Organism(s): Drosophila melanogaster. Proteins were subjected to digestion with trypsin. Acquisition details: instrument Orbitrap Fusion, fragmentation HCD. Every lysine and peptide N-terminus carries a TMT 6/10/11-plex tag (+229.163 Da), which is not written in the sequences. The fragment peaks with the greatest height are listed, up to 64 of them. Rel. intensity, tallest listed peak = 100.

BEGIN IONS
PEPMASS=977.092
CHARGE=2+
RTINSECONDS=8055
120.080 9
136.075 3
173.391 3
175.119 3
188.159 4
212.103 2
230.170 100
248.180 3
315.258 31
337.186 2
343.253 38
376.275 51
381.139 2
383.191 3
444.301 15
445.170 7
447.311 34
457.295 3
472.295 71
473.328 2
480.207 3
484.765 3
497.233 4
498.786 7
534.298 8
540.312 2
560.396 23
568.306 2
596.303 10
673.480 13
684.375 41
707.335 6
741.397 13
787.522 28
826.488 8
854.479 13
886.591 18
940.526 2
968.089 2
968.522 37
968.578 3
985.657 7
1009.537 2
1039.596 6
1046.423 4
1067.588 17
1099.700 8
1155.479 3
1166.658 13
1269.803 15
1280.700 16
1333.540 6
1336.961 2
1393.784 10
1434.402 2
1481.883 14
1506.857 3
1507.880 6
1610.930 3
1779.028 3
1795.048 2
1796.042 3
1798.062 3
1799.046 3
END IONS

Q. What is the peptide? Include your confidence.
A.
- IEPDGLNVVNLLAK: secure, 99%

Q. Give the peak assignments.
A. [(230.170, "intact tag"), (315.258, "a(1)"), (343.253, "b(1)"), (376.275, "y(1)"), (383.191, "PDGL internal"), (444.301, "a(2)"), (447.311, "y(2)"), (472.295, "b(2)"), (497.233, "PDGLN internal"), (560.396, "y(3)"), (596.303, "PDGLNV internal"), (673.480, "y(4)"), (684.375, "b(4)"), (741.397, "b(5)"), (787.522, "y(5)"), (826.488, "a(6)"), (854.479, "b(6)"), (886.591, "y(6)"), (940.526, "a(7)"), (968.089, "prec-H2O 2+"), (968.522, "b(7)"), (968.578, "prec-NH3 2+"), (985.657, "y(7)"), (1039.596, "a(8)"), (1067.588, "b(8)"), (1099.700, "y(8)"), (1166.658, "b(9)"), (1269.803, "y(10)"), (1280.700, "b(10)"), (1393.784, "b(11)"), (1481.883, "y(12)"), (1506.857, "b(12)"), (1610.930, "y(13)")]

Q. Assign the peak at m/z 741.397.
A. The peak at m/z 741.397 is assigned to b(5), which represents the first 5 residues (IEPDG), charge 1+.

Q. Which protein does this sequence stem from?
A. Protein tudor (tud, P25823), residues 743 to 756.

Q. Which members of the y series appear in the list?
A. y1, y2, y3, y4, y5, y6, y7, y8, y10, y12 and y13.